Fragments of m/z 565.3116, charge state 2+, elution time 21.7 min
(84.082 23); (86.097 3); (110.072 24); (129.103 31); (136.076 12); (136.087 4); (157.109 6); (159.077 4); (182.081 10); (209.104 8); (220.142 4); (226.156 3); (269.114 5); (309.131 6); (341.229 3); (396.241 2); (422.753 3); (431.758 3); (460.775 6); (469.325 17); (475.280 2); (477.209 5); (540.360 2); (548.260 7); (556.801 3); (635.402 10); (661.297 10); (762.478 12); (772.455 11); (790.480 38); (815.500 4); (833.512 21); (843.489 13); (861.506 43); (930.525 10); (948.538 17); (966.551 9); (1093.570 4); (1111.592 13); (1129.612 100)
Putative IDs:
#1 RIAKPSHASY | 0.99
Monoisotopic mass: 1128.6040 Da
Explained intensity: 69%
Bonds covered: 5 of 9
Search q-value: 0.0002
Protein match: Ras-associated and pleckstrin homology domains-containing protein 1 (RAPH1, Q70E73)
Residues: 142-151
Taxon: Homo sapiens
Observed mass: 1128.609 Da
Residues the ladder does not order: R1-A3, P5-S6, H7-A8
Annotation: immonium K-NH3 (84.082), immonium L/I (86.097), immonium H (110.072), immonium Y (136.076), AS internal (159.077), y1+ (182.081), HA internal (209.104), KP internal (226.156), y2+ (269.114), b3+ (341.229), b4+ (469.325), y4+ (477.209), precursor-NH3++ (556.801), b6-H2O+ (635.402), y6+ (661.297), b7-H2O+ (772.455), a8+ (833.512), b8-H2O+ (843.489), b8+ (861.506), b9-H2O+ (930.525), b9+ (948.538), precursor+ (1129.612)

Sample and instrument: Biological source: Homo sapiens. Sample conditions: extract: MHC class I immunoprecipitated peptides. Take into account that no protease digestion was applied to these peptides. Measurements were performed with orbitrap as the instrument.